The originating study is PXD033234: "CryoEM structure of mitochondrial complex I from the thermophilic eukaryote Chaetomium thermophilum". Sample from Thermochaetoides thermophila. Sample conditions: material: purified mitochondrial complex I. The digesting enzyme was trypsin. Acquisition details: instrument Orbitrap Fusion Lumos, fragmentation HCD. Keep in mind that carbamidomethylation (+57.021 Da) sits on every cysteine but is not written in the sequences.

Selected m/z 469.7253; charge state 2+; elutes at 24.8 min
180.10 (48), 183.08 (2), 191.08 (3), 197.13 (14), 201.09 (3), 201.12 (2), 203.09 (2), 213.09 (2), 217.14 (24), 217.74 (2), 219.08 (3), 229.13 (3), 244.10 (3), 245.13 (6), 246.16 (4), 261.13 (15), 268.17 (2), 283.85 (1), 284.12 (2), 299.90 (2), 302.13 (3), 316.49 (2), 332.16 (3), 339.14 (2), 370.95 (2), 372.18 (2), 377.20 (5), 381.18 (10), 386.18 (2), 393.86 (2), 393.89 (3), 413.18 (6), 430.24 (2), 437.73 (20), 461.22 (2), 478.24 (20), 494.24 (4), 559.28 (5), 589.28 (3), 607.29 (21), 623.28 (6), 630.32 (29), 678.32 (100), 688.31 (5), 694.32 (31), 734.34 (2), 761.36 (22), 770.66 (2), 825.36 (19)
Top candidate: LM(ox)AETMAR, 99%
Modifications: oxidation on M2
Theoretical neutral mass: 937.4361 Da
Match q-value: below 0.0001
From protein: methylcrotonoyl-CoA carboxylase (CTHT_0013320, G0S1E6)
Protein's organism: Chaetomium thermophilum
Precursor neutral mass: 937.436 Da
Order not shown by the fragments: A7-R8
Marked peaks:
246.16,y2 +AR
377.20,y3 +M
478.24,y4 +T
607.29,y5 +E
678.32,y6 +A
825.36,y7 +M(ox)
413.18,y7^2
261.13,b2 +LM(ox)
332.16,b3 +A
229.13,y2-17
589.28,y5-18
761.36,y7-64
381.18,y7-64^2
197.13,b2-64
268.17,b3-64
437.73,precursor-64^2
183.08,internal-AE-18
191.08,internal-M(ox)A-28
201.09,internal-AE
203.09,internal-MA
219.08,internal-M(ox)A
284.12,internal-AET-18
302.13,internal-AET